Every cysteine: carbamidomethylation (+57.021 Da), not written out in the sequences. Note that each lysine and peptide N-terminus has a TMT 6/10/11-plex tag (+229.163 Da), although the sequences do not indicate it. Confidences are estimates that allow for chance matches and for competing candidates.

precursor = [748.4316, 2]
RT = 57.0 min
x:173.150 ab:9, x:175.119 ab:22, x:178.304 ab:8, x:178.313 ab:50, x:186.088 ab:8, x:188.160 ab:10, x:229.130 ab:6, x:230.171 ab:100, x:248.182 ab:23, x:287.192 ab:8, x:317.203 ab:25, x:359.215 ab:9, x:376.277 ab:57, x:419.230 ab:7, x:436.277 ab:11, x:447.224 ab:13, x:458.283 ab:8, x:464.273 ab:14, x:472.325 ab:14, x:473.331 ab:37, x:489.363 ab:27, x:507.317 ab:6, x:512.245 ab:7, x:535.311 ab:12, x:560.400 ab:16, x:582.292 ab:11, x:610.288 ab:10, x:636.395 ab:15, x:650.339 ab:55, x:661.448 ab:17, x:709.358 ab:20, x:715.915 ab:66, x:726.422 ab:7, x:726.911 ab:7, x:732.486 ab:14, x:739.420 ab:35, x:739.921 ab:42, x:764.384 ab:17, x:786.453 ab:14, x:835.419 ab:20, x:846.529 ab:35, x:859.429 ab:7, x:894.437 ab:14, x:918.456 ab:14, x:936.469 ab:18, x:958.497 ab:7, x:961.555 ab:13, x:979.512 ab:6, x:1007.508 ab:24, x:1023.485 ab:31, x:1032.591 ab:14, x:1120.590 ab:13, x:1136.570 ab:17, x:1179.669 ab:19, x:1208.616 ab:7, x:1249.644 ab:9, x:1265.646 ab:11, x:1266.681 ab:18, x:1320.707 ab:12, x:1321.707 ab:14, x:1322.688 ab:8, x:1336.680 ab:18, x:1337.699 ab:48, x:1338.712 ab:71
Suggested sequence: SFADNATALK
Confidence in the match: 99%
Formula: C61[13C]8H112N14[15N]2O20 | Calculated mass: 1494.8448 Da | Mass error: +2.6 ppm | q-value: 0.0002 | Measured neutral mass: 1494.849 Da | Order taken from the database: none
Peak annotations: 186.088 internal NA; 230.171 cleaved tag; 317.203 b1; 376.277 y1; 436.277 a2; 464.273 b2; 489.363 y2; 507.317 a3; 535.311 b3; 560.400 y3; 650.339 b4; 661.448 y4; 732.486 y5; 739.921 precursor-NH3++; 764.384 b5; 835.419 b6; 846.529 y6; 918.456 b7-H2O; 936.469 b7; 961.555 y7; 979.512 a8; 1007.508 b8; 1032.591 y8; 1120.590 b9; 1179.669 y9
Probable co-eluting peptide: GCYVGQELIAR, charge 2, m/z 747.90; its peaks: 175.119 y1; 447.224 b2; 472.325 y4; 610.288 b3; 709.358 b4; 786.453 y7; 894.437 b6; 1023.485 b7; 1136.570 b8; 1208.616 y10; 1249.644 b9

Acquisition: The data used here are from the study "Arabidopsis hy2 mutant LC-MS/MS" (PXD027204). This one is from Arabidopsis thaliana. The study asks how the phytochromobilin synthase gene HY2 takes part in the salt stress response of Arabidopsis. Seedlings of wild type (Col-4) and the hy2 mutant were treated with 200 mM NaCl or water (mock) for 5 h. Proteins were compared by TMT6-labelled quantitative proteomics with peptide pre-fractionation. Conditions of this sample: strain: Col-4; material: seedlings; genotype: wild type; medium: half-strength Murashige and Skoog, 1% sucrose, agar; fraction: 5. The digesting enzyme was trypsin. MS2 spectra: HCD, acquired on Orbitrap Fusion Lumos.